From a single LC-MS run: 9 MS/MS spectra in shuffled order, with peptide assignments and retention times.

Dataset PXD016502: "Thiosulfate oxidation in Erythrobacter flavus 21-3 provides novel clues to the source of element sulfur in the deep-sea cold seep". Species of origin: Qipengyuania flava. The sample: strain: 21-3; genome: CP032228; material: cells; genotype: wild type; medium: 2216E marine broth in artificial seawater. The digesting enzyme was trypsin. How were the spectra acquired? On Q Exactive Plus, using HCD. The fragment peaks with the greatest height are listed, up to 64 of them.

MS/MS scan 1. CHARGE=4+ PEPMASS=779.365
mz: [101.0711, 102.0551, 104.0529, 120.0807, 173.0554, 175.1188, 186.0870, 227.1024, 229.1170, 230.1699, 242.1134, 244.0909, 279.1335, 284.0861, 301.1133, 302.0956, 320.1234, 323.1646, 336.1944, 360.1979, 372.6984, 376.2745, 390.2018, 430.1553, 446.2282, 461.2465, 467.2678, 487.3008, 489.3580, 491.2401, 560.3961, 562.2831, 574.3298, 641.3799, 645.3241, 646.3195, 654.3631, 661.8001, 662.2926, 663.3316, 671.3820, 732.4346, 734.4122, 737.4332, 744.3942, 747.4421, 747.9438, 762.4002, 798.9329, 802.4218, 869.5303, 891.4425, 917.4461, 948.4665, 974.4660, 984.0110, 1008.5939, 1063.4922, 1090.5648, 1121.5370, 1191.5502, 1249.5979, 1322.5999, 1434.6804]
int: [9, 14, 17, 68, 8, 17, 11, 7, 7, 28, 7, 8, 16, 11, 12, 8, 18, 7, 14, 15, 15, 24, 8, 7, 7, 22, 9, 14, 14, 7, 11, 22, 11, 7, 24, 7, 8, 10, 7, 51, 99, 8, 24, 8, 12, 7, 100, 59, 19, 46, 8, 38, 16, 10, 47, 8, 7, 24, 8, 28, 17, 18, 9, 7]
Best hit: [TMT6plex]-C[Carbamidomethyl]TATVEGDQMTGTVNAGAFGDMPLTGQR
Confidence: 0.99
Identified fragments: 175.1188 = y1, 360.1979 = y3, 461.2465 = y4, 574.3298 = y5, 671.3820 = y6, 336.1944 = y6++, 802.4218 = y7, 917.4461 = y8, 974.4660 = y9, 1121.5370 = y10, 1249.5979 = y12, 1434.6804 = y14, 390.2018 = b1, 562.2831 = b3, 663.3316 = b4, 762.4002 = b5, 891.4425 = b6, 948.4665 = b7, 1063.4922 = b8, 1191.5502 = b9, 1322.5999 = b10, 645.3241 = b4-H2O, 744.3942 = b5-H2O, 173.0554 = internal GD, 186.0870 = internal NA, 229.1170 = internal VE, 244.0909 = internal DQ, 284.0861 = internal EGD-H2O, 301.1133 = internal GDQ, 302.0956 = internal EGD, 320.1234 = internal FGD, 430.1553 = internal EGDQ, 101.0711 = imm. Q, 102.0551 = imm. E, 104.0529 = imm. M, 120.0807 = imm. F, 230.1699 = intact tag
Recorded at 24.7 min

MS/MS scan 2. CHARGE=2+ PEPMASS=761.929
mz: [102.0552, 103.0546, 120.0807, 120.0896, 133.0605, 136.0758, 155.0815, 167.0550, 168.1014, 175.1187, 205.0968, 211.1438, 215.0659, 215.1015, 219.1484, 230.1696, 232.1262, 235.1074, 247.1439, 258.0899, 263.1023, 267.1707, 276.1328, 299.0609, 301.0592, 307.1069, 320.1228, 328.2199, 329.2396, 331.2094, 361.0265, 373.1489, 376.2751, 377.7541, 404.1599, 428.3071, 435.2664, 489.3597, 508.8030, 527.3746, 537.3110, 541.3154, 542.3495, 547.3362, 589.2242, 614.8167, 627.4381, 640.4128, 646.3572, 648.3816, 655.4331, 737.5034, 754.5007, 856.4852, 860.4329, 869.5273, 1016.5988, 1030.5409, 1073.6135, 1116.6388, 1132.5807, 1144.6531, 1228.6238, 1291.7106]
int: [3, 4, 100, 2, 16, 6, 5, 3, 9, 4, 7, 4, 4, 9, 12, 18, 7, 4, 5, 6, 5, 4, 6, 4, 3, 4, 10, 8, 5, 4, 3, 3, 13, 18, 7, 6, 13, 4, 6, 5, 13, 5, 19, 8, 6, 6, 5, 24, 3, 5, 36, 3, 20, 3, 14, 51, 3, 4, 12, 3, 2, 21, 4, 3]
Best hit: [TMT6plex]-VVNIVDFGAFVN
Confidence: 0.99
Identified fragments: 133.0605 = y1, 232.1262 = y2, 329.2396 = b1, 428.3071 = b2, 542.3495 = b3, 655.4331 = b4, 754.5007 = b5, 869.5273 = b6, 1016.5988 = b7, 1073.6135 = b8, 1144.6531 = b9, 1291.7106 = b10, 215.1015 = y2-NH3, 627.4381 = a4, 205.0968 = internal FG, 219.1484 = internal FV-CO, 235.1074 = internal DF-CO, 247.1439 = internal FV, 263.1023 = internal DF, 276.1328 = internal FGA, 320.1228 = internal DFG, 120.0807 = imm. F, 230.1696 = intact tag
Recorded at 33.4 min

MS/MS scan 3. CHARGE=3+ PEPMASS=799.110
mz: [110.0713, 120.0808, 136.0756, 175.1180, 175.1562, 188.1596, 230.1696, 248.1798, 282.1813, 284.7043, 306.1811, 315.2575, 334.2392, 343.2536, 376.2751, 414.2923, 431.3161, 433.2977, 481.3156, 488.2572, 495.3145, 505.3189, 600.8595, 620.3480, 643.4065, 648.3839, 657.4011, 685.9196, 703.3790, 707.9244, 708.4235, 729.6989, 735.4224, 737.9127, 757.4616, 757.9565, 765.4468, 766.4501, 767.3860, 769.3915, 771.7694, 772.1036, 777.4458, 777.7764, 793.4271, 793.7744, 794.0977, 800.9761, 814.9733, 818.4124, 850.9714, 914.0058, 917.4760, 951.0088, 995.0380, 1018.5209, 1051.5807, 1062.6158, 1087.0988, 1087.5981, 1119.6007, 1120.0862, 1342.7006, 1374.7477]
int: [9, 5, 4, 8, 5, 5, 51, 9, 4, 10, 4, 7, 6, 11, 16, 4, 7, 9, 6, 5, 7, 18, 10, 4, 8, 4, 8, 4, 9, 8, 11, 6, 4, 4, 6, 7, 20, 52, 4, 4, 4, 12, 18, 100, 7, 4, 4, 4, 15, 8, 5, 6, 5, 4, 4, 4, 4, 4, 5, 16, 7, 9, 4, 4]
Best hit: [TMT6plex]-LAW[Dioxidation]K[TMT6plex]PNLTVDM[Oxidation]DEK[TMT6plex]
Confidence: 0.90
Identified fragments: 376.2751 = y1, 505.3189 = y2, 620.3480 = y3, 767.3860 = y4, 343.2536 = b1, 414.2923 = b2, 495.3145 = b4++, 600.8595 = b6++, 657.4011 = b7++, 707.9244 = b8++, 757.4616 = b9++, 814.9733 = b10++, 703.3790 = y4-CH4SO, 818.4124 = y5-CH4SO, 917.4760 = y6-CH4SO, 1342.7006 = y10-CH4SO, 1018.5209 = y13-NH3++, 315.2575 = a1, 777.7764 = parent-CH4SO+++, 793.4271 = parent-NH3+++, 230.1696 = intact tag, 708.4235 = b8++ 13C, 757.9565 = b9++ 13C
Recorded at 22.0 min

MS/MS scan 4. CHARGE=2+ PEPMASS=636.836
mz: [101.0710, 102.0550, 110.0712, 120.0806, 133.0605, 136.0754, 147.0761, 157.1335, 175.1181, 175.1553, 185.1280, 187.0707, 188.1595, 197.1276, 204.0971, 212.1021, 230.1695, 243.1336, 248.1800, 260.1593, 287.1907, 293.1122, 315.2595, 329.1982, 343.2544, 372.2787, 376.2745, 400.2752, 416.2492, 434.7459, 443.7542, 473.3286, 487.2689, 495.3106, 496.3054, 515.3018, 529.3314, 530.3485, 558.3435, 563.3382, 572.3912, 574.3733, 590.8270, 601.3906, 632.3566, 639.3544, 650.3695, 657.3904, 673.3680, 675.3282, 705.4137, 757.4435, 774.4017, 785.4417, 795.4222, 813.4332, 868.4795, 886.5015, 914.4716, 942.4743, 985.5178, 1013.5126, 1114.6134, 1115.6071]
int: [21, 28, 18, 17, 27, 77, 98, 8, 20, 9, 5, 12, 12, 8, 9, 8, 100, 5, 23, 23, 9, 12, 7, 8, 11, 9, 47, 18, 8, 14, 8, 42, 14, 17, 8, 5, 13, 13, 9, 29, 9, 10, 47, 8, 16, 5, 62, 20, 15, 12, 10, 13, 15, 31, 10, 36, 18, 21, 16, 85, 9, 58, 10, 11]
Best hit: [TMT6plex]-GLYSYEALQ
Confidence: 0.99
Identified fragments: 147.0761 = y1, 260.1593 = y2, 287.1907 = b1, 400.2752 = b2, 563.3382 = b3, 650.3695 = b4, 813.4332 = b5, 942.4743 = b6, 1013.5126 = b7, 243.1336 = y2-NH3, 632.3566 = b4-H2O, 795.4222 = b5-H2O, 372.2787 = a2, 785.4417 = a5, 985.5178 = a7, 101.0710 = imm. Q, 102.0550 = imm. E, 136.0754 = imm. Y, 230.1695 = intact tag
Recorded at 24.2 min

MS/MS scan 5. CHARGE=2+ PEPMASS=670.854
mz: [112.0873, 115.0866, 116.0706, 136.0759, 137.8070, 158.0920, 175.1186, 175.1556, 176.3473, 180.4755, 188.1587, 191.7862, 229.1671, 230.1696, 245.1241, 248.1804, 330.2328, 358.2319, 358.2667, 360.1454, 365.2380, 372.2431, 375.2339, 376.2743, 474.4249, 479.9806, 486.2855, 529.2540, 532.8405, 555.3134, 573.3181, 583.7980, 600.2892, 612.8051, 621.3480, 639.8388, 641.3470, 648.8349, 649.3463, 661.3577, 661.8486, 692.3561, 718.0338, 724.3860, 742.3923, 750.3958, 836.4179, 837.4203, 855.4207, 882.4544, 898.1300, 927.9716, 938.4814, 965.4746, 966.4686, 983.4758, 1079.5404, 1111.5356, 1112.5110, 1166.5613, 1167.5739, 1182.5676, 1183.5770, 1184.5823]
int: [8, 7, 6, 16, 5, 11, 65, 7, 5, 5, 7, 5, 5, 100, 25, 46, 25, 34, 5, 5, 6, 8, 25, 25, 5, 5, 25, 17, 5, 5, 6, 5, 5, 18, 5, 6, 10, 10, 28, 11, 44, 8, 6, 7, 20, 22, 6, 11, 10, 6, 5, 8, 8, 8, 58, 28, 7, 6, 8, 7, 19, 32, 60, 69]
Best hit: [TMT6plex]-QQYTSELSR
Confidence: 0.99
Identified fragments: 175.1186 = y1, 375.2339 = y3, 692.3561 = y6, 855.4207 = y7, 983.4758 = y8, 358.2319 = b1, 486.2855 = b2, 649.3463 = b3, 750.3958 = b4, 837.4203 = b5, 966.4686 = b6, 158.0920 = y1-NH3, 245.1241 = y2-NH3, 965.4746 = y8-H2O, 330.2328 = a1, 621.3480 = a3, 938.4814 = a6, 661.8486 = parent-H2O++, 112.0873 = imm. R-NH3, 136.0759 = imm. Y, 230.1696 = intact tag
Recorded at 12.9 min

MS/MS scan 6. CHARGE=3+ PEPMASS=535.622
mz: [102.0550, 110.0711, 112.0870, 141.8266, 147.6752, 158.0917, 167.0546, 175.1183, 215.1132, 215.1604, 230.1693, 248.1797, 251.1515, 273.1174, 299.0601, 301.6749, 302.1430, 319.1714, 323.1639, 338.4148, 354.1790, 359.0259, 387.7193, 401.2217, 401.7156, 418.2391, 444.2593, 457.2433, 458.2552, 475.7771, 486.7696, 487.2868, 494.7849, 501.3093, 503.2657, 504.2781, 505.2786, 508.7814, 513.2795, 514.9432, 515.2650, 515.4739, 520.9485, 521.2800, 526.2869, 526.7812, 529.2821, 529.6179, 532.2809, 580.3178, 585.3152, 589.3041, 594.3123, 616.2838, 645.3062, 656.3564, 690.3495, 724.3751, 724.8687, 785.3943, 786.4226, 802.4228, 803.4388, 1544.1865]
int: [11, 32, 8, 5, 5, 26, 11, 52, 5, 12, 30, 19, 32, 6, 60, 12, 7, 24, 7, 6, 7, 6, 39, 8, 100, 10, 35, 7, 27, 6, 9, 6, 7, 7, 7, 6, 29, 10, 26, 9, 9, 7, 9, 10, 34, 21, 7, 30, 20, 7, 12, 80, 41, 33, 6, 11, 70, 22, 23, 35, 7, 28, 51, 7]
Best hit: [TMT6plex]-RDTAELTGNVSGR
Confidence: 0.99
Identified fragments: 175.1183 = y1, 319.1714 = y3, 418.2391 = y4, 532.2809 = y5, 589.3041 = y6, 690.3495 = y7, 803.4388 = y8, 251.1515 = b2++, 301.6749 = b3++, 802.4228 = b5, 401.7156 = b5++, 458.2552 = b6++, 508.7814 = b7++, 594.3123 = b9++, 158.0917 = y1-NH3, 215.1132 = y2-NH3, 302.1430 = y3-NH3, 585.3152 = b3-NH3, 656.3564 = b4-NH3, 785.3943 = b5-NH3, 529.6179 = parent-H2O+++, 273.1174 = internal TGN, 102.0550 = imm. E, 112.0870 = imm. R-NH3, 230.1693 = intact tag
Recorded at 10.3 min

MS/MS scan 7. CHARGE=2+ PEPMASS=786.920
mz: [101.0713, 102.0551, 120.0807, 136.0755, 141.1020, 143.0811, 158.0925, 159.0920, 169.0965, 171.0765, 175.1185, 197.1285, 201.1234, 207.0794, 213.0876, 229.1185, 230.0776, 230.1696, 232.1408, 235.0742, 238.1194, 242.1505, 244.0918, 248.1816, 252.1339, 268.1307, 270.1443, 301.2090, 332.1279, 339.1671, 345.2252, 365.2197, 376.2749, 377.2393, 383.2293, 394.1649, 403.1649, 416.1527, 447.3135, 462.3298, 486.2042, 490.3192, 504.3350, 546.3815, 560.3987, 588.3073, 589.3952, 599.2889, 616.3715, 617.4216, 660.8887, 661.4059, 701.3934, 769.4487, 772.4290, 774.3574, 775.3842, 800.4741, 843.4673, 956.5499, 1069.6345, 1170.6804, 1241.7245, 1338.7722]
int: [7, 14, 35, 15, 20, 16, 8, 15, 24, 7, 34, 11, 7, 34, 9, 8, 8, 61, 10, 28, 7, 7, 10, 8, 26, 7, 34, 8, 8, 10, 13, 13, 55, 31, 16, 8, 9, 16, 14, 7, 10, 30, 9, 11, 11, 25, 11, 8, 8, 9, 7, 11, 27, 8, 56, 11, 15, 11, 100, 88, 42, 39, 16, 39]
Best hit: M[Oxidation]SPATLLAALNELGR
Confidence: 0.99
Identified fragments: 175.1185 = y1, 232.1408 = y2, 345.2252 = y3, 588.3073 = y5, 701.3934 = y6, 772.4290 = y7, 843.4673 = y8, 956.5499 = y9, 1069.6345 = y10, 1170.6804 = y11, 1241.7245 = y12, 1338.7722 = y13, 235.0742 = b2, 332.1279 = b3, 403.1649 = b4, 158.0925 = y1-NH3, 660.8887 = y13-H2O++, 171.0765 = b2-CH4SO, 268.1307 = b3-CH4SO, 339.1671 = b4-CH4SO, 486.2042 = b5-H2O, 599.2889 = b6-H2O, 207.0794 = a2, 141.1020 = internal PA-CO, 143.0811 = internal AA, 169.0965 = internal PA, 244.0918 = internal NE, 252.1339 = internal PAT-H2O, 270.1443 = internal PAT, 383.2293 = internal PATL, 102.0551 = imm. E
Recorded at 30.6 min

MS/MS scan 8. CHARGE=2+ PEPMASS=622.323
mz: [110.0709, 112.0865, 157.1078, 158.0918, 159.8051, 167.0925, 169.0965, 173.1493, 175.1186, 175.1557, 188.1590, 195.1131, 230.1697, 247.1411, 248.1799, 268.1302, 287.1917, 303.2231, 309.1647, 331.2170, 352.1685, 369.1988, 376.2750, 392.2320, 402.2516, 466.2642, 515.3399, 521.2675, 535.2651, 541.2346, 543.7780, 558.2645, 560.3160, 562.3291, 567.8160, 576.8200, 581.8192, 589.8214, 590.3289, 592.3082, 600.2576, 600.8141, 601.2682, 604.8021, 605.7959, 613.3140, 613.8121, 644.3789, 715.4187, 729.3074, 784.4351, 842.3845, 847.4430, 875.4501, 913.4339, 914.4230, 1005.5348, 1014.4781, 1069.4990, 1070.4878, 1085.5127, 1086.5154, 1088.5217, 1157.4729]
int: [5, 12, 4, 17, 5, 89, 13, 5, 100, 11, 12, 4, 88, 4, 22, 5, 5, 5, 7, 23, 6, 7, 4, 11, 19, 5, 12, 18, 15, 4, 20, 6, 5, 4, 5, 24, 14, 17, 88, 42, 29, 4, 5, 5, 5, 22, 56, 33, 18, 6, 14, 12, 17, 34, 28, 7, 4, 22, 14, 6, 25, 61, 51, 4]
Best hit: [TMT6plex]-TALEAC[Carbamidomethyl]H[Carbamidomethyl]R
Confidence: 0.90
Identified fragments: 175.1186 = y1, 369.1988 = y2, 600.2576 = y4, 729.3074 = y5, 842.3845 = y6, 913.4339 = y7, 331.2170 = b1, 402.2516 = b2, 515.3399 = b3, 644.3789 = b4, 715.4187 = b5, 875.4501 = b6, 535.2651 = b7++, 157.1078 = y1-H2O, 158.0918 = y1-NH3, 352.1685 = y2-NH3, 303.2231 = a1, 613.3140 = parent-H2O++, 613.8121 = parent-NH3++, 110.0709 = imm. H, 112.0865 = imm. R-NH3, 230.1697 = intact tag
Recorded at 7.5 min

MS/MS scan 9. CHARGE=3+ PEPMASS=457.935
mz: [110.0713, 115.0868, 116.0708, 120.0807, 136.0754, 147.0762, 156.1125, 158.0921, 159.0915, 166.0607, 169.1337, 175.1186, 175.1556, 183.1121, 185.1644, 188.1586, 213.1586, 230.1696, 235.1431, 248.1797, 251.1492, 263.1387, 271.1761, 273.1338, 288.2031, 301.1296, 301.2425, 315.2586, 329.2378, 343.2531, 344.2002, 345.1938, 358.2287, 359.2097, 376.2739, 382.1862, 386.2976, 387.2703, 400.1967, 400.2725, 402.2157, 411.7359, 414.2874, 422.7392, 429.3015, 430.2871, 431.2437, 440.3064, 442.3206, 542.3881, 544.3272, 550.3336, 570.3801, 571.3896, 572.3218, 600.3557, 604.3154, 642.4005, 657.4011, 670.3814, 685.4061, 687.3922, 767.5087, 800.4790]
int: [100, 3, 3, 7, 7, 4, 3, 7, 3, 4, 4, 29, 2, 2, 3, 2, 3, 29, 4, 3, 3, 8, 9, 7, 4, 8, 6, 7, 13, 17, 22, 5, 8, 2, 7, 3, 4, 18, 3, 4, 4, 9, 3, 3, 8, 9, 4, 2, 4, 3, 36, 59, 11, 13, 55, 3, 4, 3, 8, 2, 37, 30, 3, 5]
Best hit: [TMT6plex]-N[Deamidated]GGILHYVLR
Confidence: 0.99
Identified fragments: 175.1186 = y1, 288.2031 = y2, 387.2703 = y3, 550.3336 = y4, 687.3922 = y5, 344.2002 = y5++, 800.4790 = y6, 345.1938 = b1, 402.2157 = b2, 572.3218 = b4, 685.4061 = b5, 411.7359 = b6++, 158.0921 = y1-NH3, 271.1761 = y2-NH3, 431.2437 = a3, 544.3272 = a4, 185.1644 = internal VL-CO, 213.1586 = internal VL, 235.1431 = internal YV-CO, 251.1492 = internal LH, 263.1387 = internal YV, 273.1338 = internal HY-CO, 301.1296 = internal HY, 400.1967 = internal HYV, 110.0713 = imm. H, 136.0754 = imm. Y, 230.1696 = intact tag
Recorded at 23.6 min